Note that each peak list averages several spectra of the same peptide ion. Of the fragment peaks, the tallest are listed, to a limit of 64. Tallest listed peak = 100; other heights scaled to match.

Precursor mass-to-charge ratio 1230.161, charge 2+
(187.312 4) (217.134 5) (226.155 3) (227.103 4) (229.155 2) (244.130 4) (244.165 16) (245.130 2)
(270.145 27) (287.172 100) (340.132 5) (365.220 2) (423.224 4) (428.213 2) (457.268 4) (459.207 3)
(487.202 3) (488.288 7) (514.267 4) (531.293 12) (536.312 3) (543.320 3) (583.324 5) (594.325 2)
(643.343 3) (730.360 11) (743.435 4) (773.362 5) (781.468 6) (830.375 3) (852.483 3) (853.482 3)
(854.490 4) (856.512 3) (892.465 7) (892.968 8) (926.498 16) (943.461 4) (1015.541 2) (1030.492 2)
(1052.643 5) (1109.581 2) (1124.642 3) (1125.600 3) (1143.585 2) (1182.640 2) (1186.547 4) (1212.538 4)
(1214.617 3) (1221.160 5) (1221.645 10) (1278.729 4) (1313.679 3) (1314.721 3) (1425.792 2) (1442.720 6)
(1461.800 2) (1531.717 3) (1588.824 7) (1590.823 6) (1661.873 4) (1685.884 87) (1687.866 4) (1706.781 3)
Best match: QLLESNIAEFAALQATREDIVK - 60%
Explained peaks:
y12	1314.721
y13 +F	1461.800
y14 +E	1590.823
y15 +A	1661.873
y20++	1109.581
y2-NH3	229.155
y4-NH3	457.268
precursor-H2O++	1221.160
precursor-NH3++	1221.645

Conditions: Origin (species): Escherichia coli. Peptides were fragmented with HCD.